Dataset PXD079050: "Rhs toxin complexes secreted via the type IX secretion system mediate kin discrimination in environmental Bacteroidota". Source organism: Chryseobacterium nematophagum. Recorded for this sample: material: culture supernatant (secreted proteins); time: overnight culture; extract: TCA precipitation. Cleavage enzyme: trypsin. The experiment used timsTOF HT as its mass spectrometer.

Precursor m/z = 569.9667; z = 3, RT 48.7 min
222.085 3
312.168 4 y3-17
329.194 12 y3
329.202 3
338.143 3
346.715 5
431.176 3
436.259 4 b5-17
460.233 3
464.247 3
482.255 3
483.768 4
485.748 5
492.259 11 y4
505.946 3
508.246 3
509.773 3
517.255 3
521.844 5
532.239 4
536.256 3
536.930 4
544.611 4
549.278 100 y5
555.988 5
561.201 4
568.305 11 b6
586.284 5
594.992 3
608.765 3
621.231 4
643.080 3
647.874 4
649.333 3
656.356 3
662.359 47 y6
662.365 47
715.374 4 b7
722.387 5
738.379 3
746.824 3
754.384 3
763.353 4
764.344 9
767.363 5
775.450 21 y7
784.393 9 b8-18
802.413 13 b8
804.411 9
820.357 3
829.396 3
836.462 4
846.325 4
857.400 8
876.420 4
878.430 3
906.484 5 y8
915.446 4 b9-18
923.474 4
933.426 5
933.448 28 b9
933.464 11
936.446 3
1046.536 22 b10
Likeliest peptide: GIKPGDFSMILGYPGR (confidence 99%)
Modified residues: none
Molecular formula: C78H122N20O21S
Calculated mass: 1706.8814 Da
Error: -1.8 ppm
Explained intensity: 55%
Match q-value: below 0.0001
Order not shown by the fragments: G1-D6, P14-R16